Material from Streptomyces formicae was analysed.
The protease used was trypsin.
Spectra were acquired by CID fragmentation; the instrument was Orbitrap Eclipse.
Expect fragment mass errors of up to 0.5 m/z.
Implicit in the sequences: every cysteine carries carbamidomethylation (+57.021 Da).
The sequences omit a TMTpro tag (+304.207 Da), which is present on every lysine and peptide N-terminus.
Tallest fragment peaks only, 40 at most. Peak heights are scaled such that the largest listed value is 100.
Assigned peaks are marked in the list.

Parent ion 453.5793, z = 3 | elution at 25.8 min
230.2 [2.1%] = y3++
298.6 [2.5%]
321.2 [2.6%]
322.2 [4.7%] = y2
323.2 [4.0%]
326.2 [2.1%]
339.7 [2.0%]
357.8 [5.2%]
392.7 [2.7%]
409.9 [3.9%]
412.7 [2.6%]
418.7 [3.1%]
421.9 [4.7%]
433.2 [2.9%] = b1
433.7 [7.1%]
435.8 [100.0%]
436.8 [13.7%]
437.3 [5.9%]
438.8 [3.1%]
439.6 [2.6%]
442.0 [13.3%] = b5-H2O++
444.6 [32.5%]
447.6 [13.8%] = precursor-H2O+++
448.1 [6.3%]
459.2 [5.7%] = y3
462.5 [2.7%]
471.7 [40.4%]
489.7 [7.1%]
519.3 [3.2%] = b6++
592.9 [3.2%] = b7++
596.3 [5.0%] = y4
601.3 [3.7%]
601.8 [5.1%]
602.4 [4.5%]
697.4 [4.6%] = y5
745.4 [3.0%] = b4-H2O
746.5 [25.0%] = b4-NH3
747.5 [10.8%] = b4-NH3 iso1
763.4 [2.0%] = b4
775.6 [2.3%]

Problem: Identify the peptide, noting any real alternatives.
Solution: QTQTHHFR, 99%